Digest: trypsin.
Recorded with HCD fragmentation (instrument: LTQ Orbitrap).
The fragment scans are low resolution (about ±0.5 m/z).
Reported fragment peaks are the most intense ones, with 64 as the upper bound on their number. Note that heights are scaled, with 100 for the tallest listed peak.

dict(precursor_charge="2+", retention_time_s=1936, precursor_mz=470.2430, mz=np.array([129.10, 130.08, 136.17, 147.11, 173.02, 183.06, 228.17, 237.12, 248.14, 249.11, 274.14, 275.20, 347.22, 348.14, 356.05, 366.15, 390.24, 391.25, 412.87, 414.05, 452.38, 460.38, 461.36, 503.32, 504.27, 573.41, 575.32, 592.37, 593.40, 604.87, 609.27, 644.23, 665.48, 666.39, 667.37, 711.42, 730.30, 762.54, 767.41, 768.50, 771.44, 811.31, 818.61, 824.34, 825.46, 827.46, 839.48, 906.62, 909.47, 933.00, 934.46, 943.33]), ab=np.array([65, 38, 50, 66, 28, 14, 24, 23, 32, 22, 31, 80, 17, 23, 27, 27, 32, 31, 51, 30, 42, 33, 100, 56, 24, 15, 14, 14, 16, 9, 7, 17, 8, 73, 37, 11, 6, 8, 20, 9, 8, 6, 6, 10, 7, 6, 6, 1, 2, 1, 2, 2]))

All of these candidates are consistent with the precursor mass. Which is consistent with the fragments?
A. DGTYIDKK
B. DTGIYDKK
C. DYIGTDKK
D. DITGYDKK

It is A, DGTYIDKK.

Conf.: high, 99%
Peaks accounted for:
129.10	y1-H2O
136.17	imm. Y
147.11	y1
173.02	b2
274.14	b3
275.20	y2
390.24	y3
412.87	y7(2+)
461.36	prec-H2O(2+)
503.32	y4
504.27	y4 13C
666.39	y5
667.37	y5 13C
767.41	y6
768.50	y6 13C
824.34	y7